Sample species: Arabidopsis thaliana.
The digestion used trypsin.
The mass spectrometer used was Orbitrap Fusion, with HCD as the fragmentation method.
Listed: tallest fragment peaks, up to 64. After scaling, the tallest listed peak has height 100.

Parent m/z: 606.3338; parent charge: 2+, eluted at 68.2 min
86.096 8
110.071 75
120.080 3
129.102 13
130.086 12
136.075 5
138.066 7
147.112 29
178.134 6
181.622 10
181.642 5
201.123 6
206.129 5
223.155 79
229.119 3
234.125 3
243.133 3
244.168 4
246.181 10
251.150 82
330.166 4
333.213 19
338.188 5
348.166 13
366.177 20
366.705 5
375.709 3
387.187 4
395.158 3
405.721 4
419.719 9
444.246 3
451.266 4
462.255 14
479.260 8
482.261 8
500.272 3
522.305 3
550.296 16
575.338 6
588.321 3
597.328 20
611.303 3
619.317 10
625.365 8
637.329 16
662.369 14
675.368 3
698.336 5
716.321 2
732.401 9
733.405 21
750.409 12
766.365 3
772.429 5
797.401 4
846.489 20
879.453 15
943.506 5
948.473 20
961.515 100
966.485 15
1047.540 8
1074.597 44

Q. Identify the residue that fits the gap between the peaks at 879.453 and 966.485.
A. Delta = 87.032; match: serine (S) (residue mass 87.032).

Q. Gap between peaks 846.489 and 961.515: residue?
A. The distance between the peaks is 115.026, which fits the residue mass of aspartate (D), 115.027.

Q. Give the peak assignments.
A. 86.096 [imm L/I], 110.071 [imm H], 129.102 [y1-H2O], 130.086 [y1-NH3], 147.112 [y1], 201.123 [int. SL], 223.155 [a2], 229.119 [int. LD], 243.133 [int. LE], 246.181 [y2], 251.150 [b2], 330.166 [int. SLE], 333.213 [y3], 348.166 [b3-H2O], 366.177 [b3], 366.705 [b7-H2O++], 375.709 [b7++], 387.187 [int. DLAS], 444.246 [y4-H2O], 451.266 [a4], 462.255 [y4], 479.260 [b4], 522.305 [a5], 550.296 [b5], 575.338 [y5], 597.328 [p-H2O++], 619.317 [b6-H2O], 637.329 [b6], 662.369 [y6], 732.401 [b7-H2O], 733.405 [y7], 750.409 [b7], 846.489 [y8], 879.453 [b8], 943.506 [y9-H2O], 948.473 [b9-H2O], 961.515 [y9], 966.485 [b9], 1047.540 [b10-H2O], 1074.597 [y10]

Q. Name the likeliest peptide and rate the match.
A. HLDLASLESVK (very high)

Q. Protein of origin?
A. Protochlorophyllide reductase C, chloroplastic (PORC, O48741), residues 145 to 155; the same sequence is also encoded elsewhere (other genes: 1).